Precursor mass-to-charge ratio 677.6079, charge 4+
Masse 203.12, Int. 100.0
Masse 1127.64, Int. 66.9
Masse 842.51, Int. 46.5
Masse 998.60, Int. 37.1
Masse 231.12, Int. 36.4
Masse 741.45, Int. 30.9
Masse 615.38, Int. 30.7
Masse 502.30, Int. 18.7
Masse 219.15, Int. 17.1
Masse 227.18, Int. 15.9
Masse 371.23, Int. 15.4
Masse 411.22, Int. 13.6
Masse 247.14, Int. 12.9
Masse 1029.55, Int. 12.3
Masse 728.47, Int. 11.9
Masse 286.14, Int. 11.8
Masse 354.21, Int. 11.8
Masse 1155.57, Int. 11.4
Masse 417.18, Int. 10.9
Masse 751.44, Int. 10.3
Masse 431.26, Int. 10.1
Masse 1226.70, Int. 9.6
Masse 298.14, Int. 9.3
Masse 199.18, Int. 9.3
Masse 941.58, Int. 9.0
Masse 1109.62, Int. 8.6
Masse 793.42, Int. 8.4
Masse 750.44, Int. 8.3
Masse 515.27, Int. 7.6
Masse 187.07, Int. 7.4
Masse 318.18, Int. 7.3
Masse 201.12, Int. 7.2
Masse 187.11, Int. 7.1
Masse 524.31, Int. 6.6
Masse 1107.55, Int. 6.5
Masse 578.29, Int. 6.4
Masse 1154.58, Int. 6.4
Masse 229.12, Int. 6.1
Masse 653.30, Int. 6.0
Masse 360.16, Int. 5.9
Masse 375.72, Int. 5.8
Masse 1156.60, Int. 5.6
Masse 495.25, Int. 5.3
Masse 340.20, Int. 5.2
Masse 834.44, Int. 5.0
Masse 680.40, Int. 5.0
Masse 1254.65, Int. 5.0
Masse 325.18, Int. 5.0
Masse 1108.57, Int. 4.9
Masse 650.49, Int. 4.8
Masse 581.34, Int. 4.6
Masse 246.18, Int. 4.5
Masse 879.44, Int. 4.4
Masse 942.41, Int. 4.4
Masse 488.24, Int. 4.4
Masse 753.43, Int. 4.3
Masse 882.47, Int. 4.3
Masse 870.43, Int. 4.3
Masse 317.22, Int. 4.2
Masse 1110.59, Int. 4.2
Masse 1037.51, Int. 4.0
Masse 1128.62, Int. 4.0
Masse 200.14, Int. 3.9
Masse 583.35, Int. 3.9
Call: DVAMHVAAM[Oxidation]KPVSLSADQVPAELIAK (0.55)
Measured neutral mass: 2706.402 Da
Fragment matches: 741.45 is y7, 371.23 is y7²⁺, 286.14 is b3, 417.18 is b4, 653.30 is b6, 942.41 is b9, 870.43 is b17²⁺, 200.14 is y2-H2O, 201.12 is y2-NH3, 187.11 is a2

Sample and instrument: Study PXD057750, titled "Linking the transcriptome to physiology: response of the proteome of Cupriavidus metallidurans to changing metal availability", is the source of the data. The sample comes from Cupriavidus metallidurans CH34. Experimental condition: medium: Tris-buffered mineral salt medium with sodium gluconate. The proteins underwent trypsin digestion. Instrument used: Orbitrap Exploris 480. Fragmentation used: HCD.